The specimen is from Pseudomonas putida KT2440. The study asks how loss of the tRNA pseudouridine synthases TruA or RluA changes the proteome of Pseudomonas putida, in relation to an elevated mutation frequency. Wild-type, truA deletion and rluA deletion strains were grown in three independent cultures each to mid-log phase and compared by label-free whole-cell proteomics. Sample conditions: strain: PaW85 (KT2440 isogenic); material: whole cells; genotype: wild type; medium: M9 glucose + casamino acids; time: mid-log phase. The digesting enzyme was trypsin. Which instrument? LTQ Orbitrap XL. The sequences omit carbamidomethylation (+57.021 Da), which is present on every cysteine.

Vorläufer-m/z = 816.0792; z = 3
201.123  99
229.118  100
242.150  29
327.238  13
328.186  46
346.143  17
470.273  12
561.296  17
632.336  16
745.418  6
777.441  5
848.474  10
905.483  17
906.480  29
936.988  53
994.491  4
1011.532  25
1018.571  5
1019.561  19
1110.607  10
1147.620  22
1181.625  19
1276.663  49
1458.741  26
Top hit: DIVMDPAFVNYAVYHAGLPTPR [90%]
Modified residues: none
Formula: C113H168N28O31S
Monoisotopic mass: 2445.2151 Da
Mass error: +0.3 ppm
Intensity explained: 69%
Residues the ladder does not order: D1-I2, P6-V9, N10-Y11, H15-L18, P19-R22
Peak labels:
mz,ion
201.123,a2
229.118,b2
242.150,internal-AGL
328.186,b3
346.143,internal-VMD
470.273,y4
848.474,y8
936.988,y17^2
994.491,y18^2
1011.532,y9
1110.607,y10
1181.625,y11
1458.741,y13